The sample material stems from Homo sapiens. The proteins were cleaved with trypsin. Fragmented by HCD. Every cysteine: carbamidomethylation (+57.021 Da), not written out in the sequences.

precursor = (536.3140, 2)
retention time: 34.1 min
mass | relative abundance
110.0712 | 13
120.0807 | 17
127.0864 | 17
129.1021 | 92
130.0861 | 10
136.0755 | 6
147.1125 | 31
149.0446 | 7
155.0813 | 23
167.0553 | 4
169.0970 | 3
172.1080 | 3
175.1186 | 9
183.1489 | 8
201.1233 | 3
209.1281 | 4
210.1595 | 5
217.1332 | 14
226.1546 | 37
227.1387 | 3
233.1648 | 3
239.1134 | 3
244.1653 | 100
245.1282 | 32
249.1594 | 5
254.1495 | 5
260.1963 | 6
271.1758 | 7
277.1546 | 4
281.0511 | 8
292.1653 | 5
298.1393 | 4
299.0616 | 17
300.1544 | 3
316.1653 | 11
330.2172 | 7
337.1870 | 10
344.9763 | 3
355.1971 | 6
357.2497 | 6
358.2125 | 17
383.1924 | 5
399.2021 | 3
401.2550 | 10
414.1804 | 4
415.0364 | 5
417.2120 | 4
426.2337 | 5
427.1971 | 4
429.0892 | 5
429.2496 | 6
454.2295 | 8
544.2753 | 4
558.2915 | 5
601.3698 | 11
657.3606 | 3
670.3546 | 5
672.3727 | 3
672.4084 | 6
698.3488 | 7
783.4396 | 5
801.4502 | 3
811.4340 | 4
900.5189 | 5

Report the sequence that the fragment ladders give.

Converting the precursor at m/z 536.3140 (2+) to neutral mass gives 1070.613 Da.

y ions in order from the C-terminus, measured from water plus a proton (19.018):
y1 147.1125: +128.0947 = K
y2 244.1653: +97.0528 = P
y3 357.2497: +113.0844 = L/I
y5 601.3698: +244.1201 = perhaps F + P, or L/I + M (order unknown)
y6 672.4084: +71.0386 = A
y7 801.4502: +129.0418 = E
y8 900.5189: +99.0687 = V
Intact peptide (MH+) less the final y ion: 171.10 = K with the terminal +43.01

b series, read from the N-terminus, starting from a proton (1.007):
b1 172.1080: +171.1007 = K with the terminal +43.01
b2 271.1758: +99.0678 = V

From these steps alone: (carb)-KVEA<gap 244.1201>LPK. Any L could be I.

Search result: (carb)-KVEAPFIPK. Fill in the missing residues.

244.1201: PF, 244.121 by calculation
Total: 1070.612 Da calculated, 1070.613 Da from the precursor.

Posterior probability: 99%
Peak identities: 120.0807 is imm. F | 129.1021 is y(1)-H2O+ | 130.0861 is y(1)-NH3+ | 147.1125 is y(1)+ | 172.1080 is b(1)+ | 226.1546 is y(2)-H2O+ | 227.1387 is y(2)-NH3+ | 244.1653 is y(2)+ | 254.1495 is b(2)-NH3+ | 271.1758 is b(2)+ | 298.1393 is int EAP | 300.1544 is int VEA | 316.1653 is int APF | 357.2497 is y(3)+ | 358.2125 is int PFI | 383.1924 is b(3)-NH3+ | 429.2496 is int APFI | 454.2295 is b(4)-NH3+ | 601.3698 is y(5)+ | 672.4084 is y(6)+ | 698.3488 is b(6)-NH3+ | 783.4396 is y(7)-H2O+ | 801.4502 is y(7)+ | 811.4340 is b(7)-NH3+ | 900.5189 is y(8)+